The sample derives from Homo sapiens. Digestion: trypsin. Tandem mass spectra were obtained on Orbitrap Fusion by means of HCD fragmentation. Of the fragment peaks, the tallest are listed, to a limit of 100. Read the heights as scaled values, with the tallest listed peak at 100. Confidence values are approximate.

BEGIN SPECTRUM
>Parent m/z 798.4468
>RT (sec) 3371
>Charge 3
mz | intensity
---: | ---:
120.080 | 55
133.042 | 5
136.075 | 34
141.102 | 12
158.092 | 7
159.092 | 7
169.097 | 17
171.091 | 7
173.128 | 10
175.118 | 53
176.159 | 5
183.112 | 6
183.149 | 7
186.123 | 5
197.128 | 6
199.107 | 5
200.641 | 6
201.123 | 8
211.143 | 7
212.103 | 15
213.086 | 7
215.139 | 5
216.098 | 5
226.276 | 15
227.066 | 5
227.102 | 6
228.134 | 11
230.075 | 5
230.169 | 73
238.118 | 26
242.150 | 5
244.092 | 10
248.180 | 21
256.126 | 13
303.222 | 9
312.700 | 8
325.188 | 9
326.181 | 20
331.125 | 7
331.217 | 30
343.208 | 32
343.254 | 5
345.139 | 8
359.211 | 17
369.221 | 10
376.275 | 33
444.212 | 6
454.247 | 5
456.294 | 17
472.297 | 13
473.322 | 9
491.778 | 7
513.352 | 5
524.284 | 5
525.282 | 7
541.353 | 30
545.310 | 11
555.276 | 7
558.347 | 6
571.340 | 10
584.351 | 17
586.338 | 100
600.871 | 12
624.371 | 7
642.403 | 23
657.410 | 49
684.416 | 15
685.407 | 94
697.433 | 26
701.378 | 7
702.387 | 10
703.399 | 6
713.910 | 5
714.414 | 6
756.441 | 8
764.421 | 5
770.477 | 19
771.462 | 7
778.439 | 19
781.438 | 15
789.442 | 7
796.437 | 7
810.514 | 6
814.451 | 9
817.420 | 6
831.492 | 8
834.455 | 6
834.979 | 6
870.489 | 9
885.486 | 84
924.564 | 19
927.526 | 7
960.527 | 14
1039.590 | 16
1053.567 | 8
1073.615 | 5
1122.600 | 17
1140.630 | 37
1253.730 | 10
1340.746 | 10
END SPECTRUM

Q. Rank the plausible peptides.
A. (tmt)-TPLTQDPASITDNLLQLPAR
Confidence: firm

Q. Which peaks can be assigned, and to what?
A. b6 885.49; tag ion 230.17; y1 175.12; y3 343.21; b1 331.22; b3 541.35; y6 697.43; b4 642.40; y3-NH3 326.18; y8 924.56; b9-H2O 1122.60; y5 584.35; y4 456.29; y9 1039.59; y12 1340.75; y11 1253.73; a1 303.22; b8 1053.57; internal TQD 345.14; internal PLTQD 555.28; y1-NH3 158.09; internal TDN 331.13; y7 810.51; a3 513.35

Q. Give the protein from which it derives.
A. Splicing factor ESS-2 homolog (ESS2, Q96DF8), residues 450 to 469.

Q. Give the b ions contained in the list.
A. b1, b3, b4, b6 and b8.

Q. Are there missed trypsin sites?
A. No missed sites.

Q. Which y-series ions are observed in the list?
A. y1, y3, y4, y5, y6, y7, y8, y9, y11 and y12.